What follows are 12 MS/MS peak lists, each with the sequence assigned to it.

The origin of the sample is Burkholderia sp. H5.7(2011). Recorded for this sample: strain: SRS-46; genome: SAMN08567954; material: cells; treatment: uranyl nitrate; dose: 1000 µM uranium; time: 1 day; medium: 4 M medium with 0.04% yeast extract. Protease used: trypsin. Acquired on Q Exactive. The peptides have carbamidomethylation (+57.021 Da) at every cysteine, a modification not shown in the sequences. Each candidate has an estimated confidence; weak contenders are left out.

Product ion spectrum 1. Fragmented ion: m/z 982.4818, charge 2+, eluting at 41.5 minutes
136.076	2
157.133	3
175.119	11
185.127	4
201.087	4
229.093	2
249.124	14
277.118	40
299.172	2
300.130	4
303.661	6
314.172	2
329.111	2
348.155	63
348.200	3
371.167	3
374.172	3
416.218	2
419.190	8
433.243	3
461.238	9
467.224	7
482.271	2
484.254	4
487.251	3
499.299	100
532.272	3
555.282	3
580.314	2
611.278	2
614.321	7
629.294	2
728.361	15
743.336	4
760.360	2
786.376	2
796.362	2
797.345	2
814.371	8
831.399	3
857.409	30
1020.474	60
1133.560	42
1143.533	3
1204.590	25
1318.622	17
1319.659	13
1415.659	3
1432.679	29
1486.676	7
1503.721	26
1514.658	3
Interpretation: FEALANNALYENDPNLR [secure, 99%]
PTMs: none
Molecular formula: C86H130N24O29
Backbone bonds with an ion: 12 of 16
Protein match: Chaperone protein HtpG (htpG, A0AAW3MNB6)
Precursor neutral mass: 1962.949 Da
Peak identities:
136.076	2	imm(Y)
157.133	3	internal-AL-CO
175.119	11	y1
185.127	4	internal-AL
201.087	4	internal-EA
229.093	2	internal-NN
249.124	14	a2
277.118	40	b2
299.172	2	internal-LAN
300.130	4	internal-ANN
303.661	6	unknown
314.172	2	internal-EAL
329.111	2	unknown
348.155	63	b3
348.200	3	unknown
371.167	3	internal-ANNA
374.172	3	unknown
416.218	2	unknown
419.190	8	unknown
433.243	3	a4
461.238	9	b4
467.224	7	unknown
482.271	2	y4-NH3
484.254	4	unknown
487.251	3	unknown
499.299	100	y4
532.272	3	b5
555.282	3	unknown
580.314	2	unknown
611.278	2	unknown
614.321	7	y5
629.294	2	b6-NH3
728.361	15	y6
743.336	4	b7-NH3
760.360	2	b7
786.376	2	unknown
796.362	2	unknown
797.345	2	unknown
814.371	8	b8-NH3
831.399	3	b8
857.409	30	y7
1020.474	60	y8
1133.560	42	y9
1143.533	3	unknown
1204.590	25	y10
1318.622	17	unknown
1319.659	13	unknown
1415.659	3	y12-NH3
1432.679	29	y12
1486.676	7	y13-NH3
1503.721	26	y13
1514.658	3	unknown

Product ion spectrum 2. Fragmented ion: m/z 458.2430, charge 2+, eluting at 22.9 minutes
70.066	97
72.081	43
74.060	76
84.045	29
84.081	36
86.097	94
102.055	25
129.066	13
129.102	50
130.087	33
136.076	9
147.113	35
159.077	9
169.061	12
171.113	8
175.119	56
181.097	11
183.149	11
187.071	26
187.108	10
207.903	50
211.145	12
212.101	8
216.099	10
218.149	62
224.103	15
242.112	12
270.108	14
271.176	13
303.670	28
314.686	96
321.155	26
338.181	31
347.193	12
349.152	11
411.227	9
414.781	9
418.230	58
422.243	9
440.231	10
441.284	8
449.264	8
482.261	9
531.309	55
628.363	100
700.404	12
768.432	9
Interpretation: EGTPLAEAK [secure, 99%]
PTMs: none
Molecular formula: C39H66N10O15
Backbone bonds with an ion: 7 of 8
Precursor neutral mass: 914.471 Da
Peak identities:
70.066	97	imm(P)
72.081	43	unknown
74.060	76	imm(T)
84.045	29	imm(E-H2O)
84.081	36	imm(K-NH3)
86.097	94	imm(L/I)
102.055	25	a1
129.066	13	unknown
129.102	50	y1-H2O
130.087	33	y1-NH3
136.076	9	unknown
147.113	35	y1
159.077	9	a2
169.061	12	b2-H2O
171.113	8	unknown
175.119	56	unknown
181.097	11	unknown
183.149	11	internal-PL-CO
187.071	26	b2
187.108	10	unknown
207.903	50	unknown
211.145	12	internal-PL
212.101	8	unknown
216.099	10	unknown
218.149	62	y2
224.103	15	unknown
242.112	12	unknown
270.108	14	b3-H2O
271.176	13	unknown
303.670	28	unknown
314.686	96	y6 2+
321.155	26	unknown
338.181	31	unknown
347.193	12	y3
349.152	11	unknown
411.227	9	unknown
414.781	9	unknown
418.230	58	y4
422.243	9	unknown
440.231	10	unknown
441.284	8	unknown
449.264	8	unknown
482.261	9	internal-PLAEA
531.309	55	y5
628.363	100	y6
700.404	12	unknown
768.432	9	y8-H2O

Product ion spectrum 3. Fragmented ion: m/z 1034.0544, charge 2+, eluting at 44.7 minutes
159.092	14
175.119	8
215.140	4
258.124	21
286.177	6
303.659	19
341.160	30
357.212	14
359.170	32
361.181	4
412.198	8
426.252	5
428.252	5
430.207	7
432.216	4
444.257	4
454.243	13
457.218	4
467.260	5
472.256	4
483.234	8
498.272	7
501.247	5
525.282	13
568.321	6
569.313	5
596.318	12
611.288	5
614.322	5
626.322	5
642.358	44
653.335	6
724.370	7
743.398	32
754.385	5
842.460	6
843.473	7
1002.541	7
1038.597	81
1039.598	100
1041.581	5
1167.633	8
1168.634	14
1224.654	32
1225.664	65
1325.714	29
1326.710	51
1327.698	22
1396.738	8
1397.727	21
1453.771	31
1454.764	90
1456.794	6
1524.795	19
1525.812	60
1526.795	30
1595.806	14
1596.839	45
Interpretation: WATLATGAAGEPVVTPLAGER [secure, 99%]
PTMs: none
Molecular formula: C92H147N25O29
Backbone bonds with an ion: 13 of 20
Protein match: Molybdopterin molybdenumtransferase (DF015_26385, A0AB74D5N1)
Precursor neutral mass: 2066.094 Da
Peak identities:
159.092	14	imm(W)
175.119	8	y1
215.140	4	unknown
258.124	21	b2
286.177	6	internal-ATL
303.659	19	unknown
341.160	30	b3-H2O
357.212	14	internal-ATLA
359.170	32	b3
361.181	4	y3
412.198	8	unknown
426.252	5	unknown
428.252	5	unknown
430.207	7	unknown
432.216	4	y4
444.257	4	a4
454.243	13	b4-H2O
457.218	4	unknown
467.260	5	unknown
472.256	4	b4
483.234	8	unknown
498.272	7	unknown
501.247	5	unknown
525.282	13	b5-H2O
568.321	6	unknown
569.313	5	unknown
596.318	12	unknown
611.288	5	unknown
614.322	5	unknown
626.322	5	b6-H2O
642.358	44	y6
653.335	6	unknown
724.370	7	unknown
743.398	32	y7
754.385	5	b8-H2O
842.460	6	y8
843.473	7	unknown
1002.541	7	unknown
1038.597	81	y10
1039.598	100	y10 13C
1041.581	5	unknown
1167.633	8	y11
1168.634	14	unknown
1224.654	32	y12
1225.664	65	unknown
1325.714	29	unknown
1326.710	51	unknown
1327.698	22	unknown
1396.738	8	unknown
1397.727	21	unknown
1453.771	31	unknown
1454.764	90	unknown
1456.794	6	unknown
1524.795	19	y16
1525.812	60	unknown
1526.795	30	unknown
1595.806	14	unknown
1596.839	45	unknown

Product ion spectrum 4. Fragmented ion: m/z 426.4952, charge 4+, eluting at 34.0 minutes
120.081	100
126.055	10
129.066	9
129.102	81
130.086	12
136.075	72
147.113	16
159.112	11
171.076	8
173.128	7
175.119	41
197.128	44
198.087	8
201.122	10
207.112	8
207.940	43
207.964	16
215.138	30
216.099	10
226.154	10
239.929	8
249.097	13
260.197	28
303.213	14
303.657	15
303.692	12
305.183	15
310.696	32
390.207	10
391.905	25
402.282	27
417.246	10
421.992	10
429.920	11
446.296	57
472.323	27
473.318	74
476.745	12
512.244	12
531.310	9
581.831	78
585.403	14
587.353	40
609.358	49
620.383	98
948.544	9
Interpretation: QSVTNPKNTLFAVKR [secure, 99%]
PTMs: none
Molecular formula: C75H127N23O22
Backbone bonds with an ion: 9 of 14
Precursor neutral mass: 1701.952 Da
Peak identities:
120.081	100	imm(F)
126.055	10	unknown
129.066	9	unknown
129.102	81	unknown
130.086	12	unknown
136.075	72	unknown
147.113	16	unknown
159.112	11	unknown
171.076	8	unknown
173.128	7	internal-VT-CO
175.119	41	y1
197.128	44	internal-TL-H2O
198.087	8	b2-H2O
201.122	10	internal-VT
207.112	8	unknown
207.940	43	unknown
207.964	16	unknown
215.138	30	internal-TL
216.099	10	b2
226.154	10	internal-PK
239.929	8	unknown
249.097	13	unknown
260.197	28	unknown
303.213	14	y2
303.657	15	unknown
303.692	12	unknown
305.183	15	unknown
310.696	32	y5 2+
390.207	10	unknown
391.905	25	y10 3+
402.282	27	y3
417.246	10	unknown
421.992	10	prec-H2O 4+
429.920	11	y11 3+
446.296	57	unknown
472.323	27	unknown
473.318	74	y4
476.745	12	b9-H2O 2+
512.244	12	b5-H2O
531.310	9	unknown
581.831	78	unknown
585.403	14	unknown
587.353	40	y10 2+
609.358	49	unknown
620.383	98	y5
948.544	9	y8

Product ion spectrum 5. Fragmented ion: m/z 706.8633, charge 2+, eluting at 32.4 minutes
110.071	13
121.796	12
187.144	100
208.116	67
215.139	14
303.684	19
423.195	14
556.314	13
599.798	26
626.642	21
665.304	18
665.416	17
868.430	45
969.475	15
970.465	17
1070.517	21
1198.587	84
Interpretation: TIGATTWSEYKR [probable, 90%]
PTMs: none
Molecular formula: C63H97N17O20
Backbone bonds with an ion: 4 of 11
Precursor neutral mass: 1411.712 Da
Peak identities:
110.071	13	unknown
121.796	12	unknown
187.144	100	a2
208.116	67	unknown
215.139	14	b2
303.684	19	unknown
423.195	14	unknown
556.314	13	unknown
599.798	26	y10 2+
626.642	21	unknown
665.304	18	unknown
665.416	17	unknown
868.430	45	y6
969.475	15	y7
970.465	17	unknown
1070.517	21	y8
1198.587	84	y10

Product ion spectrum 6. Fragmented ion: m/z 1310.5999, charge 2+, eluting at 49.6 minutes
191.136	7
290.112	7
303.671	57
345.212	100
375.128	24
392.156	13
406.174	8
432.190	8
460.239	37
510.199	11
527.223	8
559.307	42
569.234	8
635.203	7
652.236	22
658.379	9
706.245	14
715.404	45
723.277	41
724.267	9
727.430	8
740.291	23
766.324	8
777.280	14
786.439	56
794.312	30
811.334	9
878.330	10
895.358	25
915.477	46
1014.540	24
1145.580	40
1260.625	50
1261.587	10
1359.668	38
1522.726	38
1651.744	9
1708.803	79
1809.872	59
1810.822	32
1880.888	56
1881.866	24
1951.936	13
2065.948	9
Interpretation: GNYGYNAATGEYVDMVEAGVVDPTK [secure, 99%]
PTMs: none
Molecular formula: C114H170N28O41S
Backbone bonds with an ion: 18 of 24
Precursor neutral mass: 2619.185 Da
Peak identities:
191.136	7	unknown
290.112	7	unknown
303.671	57	unknown
345.212	100	y3
375.128	24	b4-NH3
392.156	13	b4
406.174	8	internal-GYNA
432.190	8	unknown
460.239	37	y4
510.199	11	unknown
527.223	8	unknown
559.307	42	y5
569.234	8	unknown
635.203	7	unknown
652.236	22	b6-NH3
658.379	9	y6
706.245	14	unknown
715.404	45	y7
723.277	41	b7-NH3
724.267	9	unknown
727.430	8	unknown
740.291	23	b7
766.324	8	unknown
777.280	14	unknown
786.439	56	y8
794.312	30	b8-NH3
811.334	9	b8
878.330	10	unknown
895.358	25	b9-NH3
915.477	46	y9
1014.540	24	y10
1145.580	40	y11
1260.625	50	y12
1261.587	10	unknown
1359.668	38	y13
1522.726	38	y14
1651.744	9	unknown
1708.803	79	y16
1809.872	59	y17
1810.822	32	unknown
1880.888	56	y18
1881.866	24	unknown
1951.936	13	y19
2065.948	9	y20

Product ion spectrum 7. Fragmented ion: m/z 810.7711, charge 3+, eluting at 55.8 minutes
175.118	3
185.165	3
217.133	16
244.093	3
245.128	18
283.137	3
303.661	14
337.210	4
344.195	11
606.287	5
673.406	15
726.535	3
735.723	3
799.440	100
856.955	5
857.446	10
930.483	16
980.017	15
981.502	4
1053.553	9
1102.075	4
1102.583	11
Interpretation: AGVPFVFDPGQGLPLFDGATLRR [probable, 90%]
PTMs: none
Molecular formula: C113H172N30O30
Backbone bonds with an ion: 7 of 22
Precursor neutral mass: 2429.291 Da
Peak identities:
175.118	3	y1
185.165	3	unknown
217.133	16	internal-PF-CO
244.093	3	internal-DGA
245.128	18	internal-PF
283.137	3	internal-PGQ
303.661	14	unknown
337.210	4	y6 2+
344.195	11	internal-VPF
606.287	5	internal-PFVFD
673.406	15	y6
726.535	3	unknown
735.723	3	unknown
799.440	100	y15 2+
856.955	5	y16 2+
857.446	10	unknown
930.483	16	unknown
980.017	15	y18 2+
981.502	4	unknown
1053.553	9	y19 2+
1102.075	4	y20 2+
1102.583	11	unknown

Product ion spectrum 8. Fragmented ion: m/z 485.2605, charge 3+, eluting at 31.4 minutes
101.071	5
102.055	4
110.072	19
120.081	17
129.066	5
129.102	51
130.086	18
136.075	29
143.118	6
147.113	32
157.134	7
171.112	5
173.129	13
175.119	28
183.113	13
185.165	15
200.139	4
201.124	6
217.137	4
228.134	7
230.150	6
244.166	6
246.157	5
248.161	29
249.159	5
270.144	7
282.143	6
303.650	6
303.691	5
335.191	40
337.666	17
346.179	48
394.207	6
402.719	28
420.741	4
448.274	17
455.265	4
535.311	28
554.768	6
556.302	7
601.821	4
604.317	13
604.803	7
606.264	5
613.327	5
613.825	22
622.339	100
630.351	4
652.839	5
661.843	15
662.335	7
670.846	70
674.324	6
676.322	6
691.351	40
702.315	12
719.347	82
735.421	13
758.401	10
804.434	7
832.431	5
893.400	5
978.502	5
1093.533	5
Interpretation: LNDRGYISSLSTK [secure, 99%]
PTMs: none
Molecular formula: C62H104N18O22
Backbone bonds with an ion: 10 of 12
Precursor neutral mass: 1452.760 Da
Peak identities:
101.071	5	unknown
102.055	4	unknown
110.072	19	unknown
120.081	17	unknown
129.066	5	unknown
129.102	51	y1-H2O
130.086	18	y1-NH3
136.075	29	imm(Y)
143.118	6	unknown
147.113	32	y1
157.134	7	unknown
171.112	5	unknown
173.129	13	internal-IS-CO
175.119	28	unknown
183.113	13	internal-IS-H2O
185.165	15	unknown
200.139	4	a2
201.124	6	internal-IS
217.137	4	unknown
228.134	7	b2
230.150	6	y2-H2O
244.166	6	unknown
246.157	5	unknown
248.161	29	y2
249.159	5	unknown
270.144	7	unknown
282.143	6	unknown
303.650	6	unknown
303.691	5	unknown
335.191	40	y3
337.666	17	unknown
346.179	48	unknown
394.207	6	unknown
402.719	28	unknown
420.741	4	unknown
448.274	17	y4
455.265	4	unknown
535.311	28	y5
554.768	6	unknown
556.302	7	y10 2+
601.821	4	unknown
604.317	13	unknown
604.803	7	unknown
606.264	5	unknown
613.327	5	unknown
613.825	22	y11 2+
622.339	100	y6
630.351	4	unknown
652.839	5	unknown
661.843	15	y12-H2O 2+
662.335	7	y12-NH3 2+
670.846	70	y12 2+
674.324	6	unknown
676.322	6	unknown
691.351	40	a6
702.315	12	b6-NH3
719.347	82	b6
735.421	13	y7
758.401	10	unknown
804.434	7	a7
832.431	5	b7
893.400	5	unknown
978.502	5	unknown
1093.533	5	unknown

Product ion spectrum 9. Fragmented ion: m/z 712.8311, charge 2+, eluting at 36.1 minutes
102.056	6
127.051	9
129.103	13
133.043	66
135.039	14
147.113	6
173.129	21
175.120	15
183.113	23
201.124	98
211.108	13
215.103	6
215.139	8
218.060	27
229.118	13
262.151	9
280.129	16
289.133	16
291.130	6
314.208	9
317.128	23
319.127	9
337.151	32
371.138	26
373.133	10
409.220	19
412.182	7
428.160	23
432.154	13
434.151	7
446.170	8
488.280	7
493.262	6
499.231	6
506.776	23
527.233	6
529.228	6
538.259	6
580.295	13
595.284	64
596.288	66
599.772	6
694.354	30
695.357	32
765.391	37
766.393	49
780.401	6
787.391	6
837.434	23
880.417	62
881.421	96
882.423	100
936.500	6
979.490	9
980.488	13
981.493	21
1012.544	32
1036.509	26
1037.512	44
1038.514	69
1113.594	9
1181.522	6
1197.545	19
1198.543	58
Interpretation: EVCGVDAVGEFSR [secure, 99%]
PTMs: only the fixed ones
Molecular formula: C59H93N17O22S
Backbone bonds with an ion: 11 of 12
Precursor neutral mass: 1423.648 Da
Peak identities:
102.056	6	a1
127.051	9	unknown
129.103	13	unknown
133.043	66	imm(C(cam))
135.039	14	unknown
147.113	6	unknown
173.129	21	unknown
175.120	15	y1
183.113	23	unknown
201.124	98	a2
211.108	13	b2-H2O
215.103	6	unknown
215.139	8	unknown
218.060	27	unknown
229.118	13	b2
262.151	9	y2
280.129	16	unknown
289.133	16	unknown
291.130	6	unknown
314.208	9	unknown
317.128	23	internal-VCG
319.127	9	unknown
337.151	32	unknown
371.138	26	b3-H2O
373.133	10	unknown
409.220	19	y3
412.182	7	unknown
428.160	23	b4-H2O
432.154	13	internal-CGVD
434.151	7	unknown
446.170	8	b4
488.280	7	unknown
493.262	6	unknown
499.231	6	unknown
506.776	23	unknown
527.233	6	b5-H2O
529.228	6	unknown
538.259	6	y4
580.295	13	unknown
595.284	64	y5
596.288	66	unknown
599.772	6	unknown
694.354	30	y6
695.357	32	unknown
765.391	37	y7
766.393	49	unknown
780.401	6	unknown
787.391	6	unknown
837.434	23	unknown
880.417	62	y8
881.421	96	unknown
882.423	100	unknown
936.500	6	unknown
979.490	9	y9
980.488	13	unknown
981.493	21	unknown
1012.544	32	unknown
1036.509	26	y10
1037.512	44	unknown
1038.514	69	unknown
1113.594	9	unknown
1181.522	6	unknown
1197.545	19	unknown
1198.543	58	unknown

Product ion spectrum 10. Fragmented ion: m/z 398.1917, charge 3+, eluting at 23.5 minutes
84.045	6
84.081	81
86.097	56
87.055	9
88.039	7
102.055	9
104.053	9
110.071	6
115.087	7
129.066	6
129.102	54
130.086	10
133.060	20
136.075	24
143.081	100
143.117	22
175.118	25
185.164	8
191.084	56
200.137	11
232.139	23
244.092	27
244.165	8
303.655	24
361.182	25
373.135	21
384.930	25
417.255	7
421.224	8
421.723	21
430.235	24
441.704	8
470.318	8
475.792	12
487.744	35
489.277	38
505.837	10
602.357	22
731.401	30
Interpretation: SMDQEIKEGR [secure, 99%]
PTMs: none
Molecular formula: C47H81N15O19S
Backbone bonds with an ion: 8 of 9
Precursor neutral mass: 1191.553 Da
Peak identities:
84.045	6	imm(E-H2O)
84.081	81	imm(K-NH3)
86.097	56	imm(L/I)
87.055	9	unknown
88.039	7	imm(D)
102.055	9	imm(E)
104.053	9	imm(M)
110.071	6	unknown
115.087	7	unknown
129.066	6	unknown
129.102	54	unknown
130.086	10	unknown
133.060	20	unknown
136.075	24	unknown
143.081	100	unknown
143.117	22	unknown
175.118	25	y1
185.164	8	unknown
191.084	56	a2
200.137	11	unknown
232.139	23	y2
244.092	27	internal-DQ
244.165	8	unknown
303.655	24	unknown
361.182	25	y3
373.135	21	internal-DQE
384.930	25	unknown
417.255	7	unknown
421.224	8	y7-H2O 2+
421.723	21	y7-NH3 2+
430.235	24	y7 2+
441.704	8	unknown
470.318	8	unknown
475.792	12	unknown
487.744	35	y8 2+
489.277	38	y4
505.837	10	unknown
602.357	22	y5
731.401	30	y6

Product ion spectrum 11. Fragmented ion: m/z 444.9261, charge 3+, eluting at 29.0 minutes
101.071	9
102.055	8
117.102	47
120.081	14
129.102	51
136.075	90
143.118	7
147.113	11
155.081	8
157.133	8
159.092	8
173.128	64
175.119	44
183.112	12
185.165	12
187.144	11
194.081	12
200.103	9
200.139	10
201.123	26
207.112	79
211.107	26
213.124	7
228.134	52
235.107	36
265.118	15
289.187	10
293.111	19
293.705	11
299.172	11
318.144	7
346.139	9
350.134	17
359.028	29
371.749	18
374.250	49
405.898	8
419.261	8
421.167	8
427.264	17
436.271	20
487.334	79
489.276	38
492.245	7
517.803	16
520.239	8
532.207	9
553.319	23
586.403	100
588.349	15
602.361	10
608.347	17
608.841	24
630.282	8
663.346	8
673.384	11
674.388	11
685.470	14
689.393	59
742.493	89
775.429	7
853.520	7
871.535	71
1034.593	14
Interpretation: VQAYEGVVIAKR [secure, 99%]
PTMs: none
Molecular formula: C60H101N17O17
Backbone bonds with an ion: 9 of 11
Protein match: Large ribosomal subunit protein bL19 (rplS, A0A104HHL0)
Precursor neutral mass: 1331.756 Da
Peak identities:
101.071	9	imm(Q)
102.055	8	imm(E)
117.102	47	unknown
120.081	14	unknown
129.102	51	unknown
136.075	90	imm(Y)
143.118	7	unknown
147.113	11	unknown
155.081	8	unknown
157.133	8	unknown
159.092	8	unknown
173.128	64	unknown
175.119	44	y1
183.112	12	unknown
185.165	12	unknown
187.144	11	unknown
194.081	12	unknown
200.103	9	internal-QA
200.139	10	a2
201.123	26	unknown
207.112	79	internal-AY-CO
211.107	26	b2-NH3
213.124	7	unknown
228.134	52	b2
235.107	36	internal-AY
265.118	15	internal-YE-CO
289.187	10	unknown
293.111	19	internal-YE
293.705	11	y5 2+
299.172	11	b3
318.144	7	unknown
346.139	9	unknown
350.134	17	internal-YEG
359.028	29	unknown
371.749	18	y7 2+
374.250	49	y3
405.898	8	unknown
419.261	8	unknown
421.167	8	unknown
427.264	17	y8-H2O 2+
436.271	20	y8 2+
487.334	79	y4
489.276	38	unknown
492.245	7	unknown
517.803	16	y9 2+
520.239	8	unknown
532.207	9	unknown
553.319	23	y10 2+
586.403	100	y5
588.349	15	unknown
602.361	10	unknown
608.347	17	y11-H2O 2+
608.841	24	y11-NH3 2+
630.282	8	b6-H2O
663.346	8	unknown
673.384	11	unknown
674.388	11	unknown
685.470	14	y6
689.393	59	unknown
742.493	89	y7
775.429	7	unknown
853.520	7	y8-H2O
871.535	71	y8
1034.593	14	y9

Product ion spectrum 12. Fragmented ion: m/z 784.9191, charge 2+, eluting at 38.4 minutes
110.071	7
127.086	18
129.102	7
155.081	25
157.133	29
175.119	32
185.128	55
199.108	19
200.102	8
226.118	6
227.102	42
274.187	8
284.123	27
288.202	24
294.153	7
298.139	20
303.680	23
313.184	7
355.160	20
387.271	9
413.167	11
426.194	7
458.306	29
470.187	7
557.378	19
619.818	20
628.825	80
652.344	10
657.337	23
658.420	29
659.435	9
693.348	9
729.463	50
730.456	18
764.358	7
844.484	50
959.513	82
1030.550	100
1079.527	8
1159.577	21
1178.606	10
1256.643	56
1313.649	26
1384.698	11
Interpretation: LAAGPEADDATVALVR [secure, 99%]
PTMs: none
Molecular formula: C67H113N19O24
Backbone bonds with an ion: 14 of 15
Precursor neutral mass: 1567.824 Da
Peak identities:
110.071	7	unknown
127.086	18	internal-GP-CO
129.102	7	unknown
155.081	25	internal-GP
157.133	29	a2
175.119	32	y1
185.128	55	b2
199.108	19	internal-PE-CO
200.102	8	internal-AAG
226.118	6	internal-AGP
227.102	42	internal-PE
274.187	8	y2
284.123	27	internal-GPE
288.202	24	unknown
294.153	7	unknown
298.139	20	internal-PEA
303.680	23	unknown
313.184	7	b4
355.160	20	internal-AGPE
387.271	9	y3
413.167	11	internal-PEAD
426.194	7	unknown
458.306	29	y4
470.187	7	unknown
557.378	19	y5
619.818	20	y12-H2O 2+
628.825	80	y12 2+
652.344	10	unknown
657.337	23	y13 2+
658.420	29	y6
659.435	9	unknown
693.348	9	unknown
729.463	50	y7
730.456	18	unknown
764.358	7	unknown
844.484	50	y8
959.513	82	y9
1030.550	100	y10
1079.527	8	unknown
1159.577	21	y11
1178.606	10	unknown
1256.643	56	y12
1313.649	26	y13
1384.698	11	y14